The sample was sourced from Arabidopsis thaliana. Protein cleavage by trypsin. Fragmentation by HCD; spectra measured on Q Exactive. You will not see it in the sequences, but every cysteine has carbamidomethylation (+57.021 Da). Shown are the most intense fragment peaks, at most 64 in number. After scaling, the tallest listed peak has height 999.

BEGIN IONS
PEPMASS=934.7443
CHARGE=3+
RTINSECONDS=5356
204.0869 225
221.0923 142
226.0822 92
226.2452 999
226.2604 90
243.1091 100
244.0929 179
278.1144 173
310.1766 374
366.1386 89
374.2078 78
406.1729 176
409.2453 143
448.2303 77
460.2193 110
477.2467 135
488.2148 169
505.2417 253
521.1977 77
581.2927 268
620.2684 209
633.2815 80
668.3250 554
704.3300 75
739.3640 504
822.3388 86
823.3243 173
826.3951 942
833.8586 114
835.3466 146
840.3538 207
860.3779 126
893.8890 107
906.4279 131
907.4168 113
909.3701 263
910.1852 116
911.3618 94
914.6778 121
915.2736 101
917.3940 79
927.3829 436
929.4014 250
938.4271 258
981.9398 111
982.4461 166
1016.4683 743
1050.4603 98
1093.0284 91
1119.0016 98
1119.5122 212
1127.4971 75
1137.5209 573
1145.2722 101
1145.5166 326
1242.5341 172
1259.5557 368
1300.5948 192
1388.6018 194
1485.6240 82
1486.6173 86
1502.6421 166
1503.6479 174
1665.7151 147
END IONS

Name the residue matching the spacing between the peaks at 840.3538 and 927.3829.
The step is 87.0291; serine (S) has residue mass 87.0320 and matches it.

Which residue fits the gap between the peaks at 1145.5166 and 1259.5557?
The gap comes to 114.0391. The residue that fits is asparagine (N), residue mass 114.0429.

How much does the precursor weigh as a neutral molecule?
2801.211 Da, the result of (m/z minus 1.00728) times 3.

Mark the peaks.
b2+ 221.0923 | internal-NE-H2O 226.0822 | internal-GAN 243.1091 | internal-NE 244.0929 | internal-YN 278.1144 | y2+ 310.1766 | internal-PIY 374.2078 | b4+ 406.1729 | y3+ 409.2453 | a5+ 477.2467 | b5-NH3+ 488.2148 | b5+ 505.2417 | internal-YNEN 521.1977 | y5+ 581.2927 | b6+ 620.2684 | y6+ 668.3250 | y7+ 739.3640 | b8-H2O+ 822.3388 | b8-NH3+ 823.3243 | y8+ 826.3951 | b8+ 840.3538 | b9-H2O+ 909.3701 | b9+ 927.3829 | y16++ 938.4271 | y17++ 981.9398 | y17++ iso1 982.4461 | y9+ 1016.4683 | b11-H2O+ 1119.5122 | y10-H2O+ 1127.4971 | b11+ 1137.5209 | y10+ 1145.5166 | y11-NH3+ 1242.5341 | y11+ 1259.5557 | b12+ 1300.5948 | y12+ 1388.6018 | y13-NH3+ 1485.6240 | y13-NH3+ iso1 1486.6173 | y13+ 1502.6421 | y13+ iso1 1503.6479 | y14+ 1665.7151

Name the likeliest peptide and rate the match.
YGANVDGYSPIYNENEW[+3.9949]SASGDVYK (high, 90%)

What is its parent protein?
Photosystem II 10 kDa polypeptide, chloroplastic (PSBR, P27202), residues 84 to 108.

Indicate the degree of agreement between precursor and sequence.
A theoretical m/z of 934.7437 puts the error at +0.6 ppm.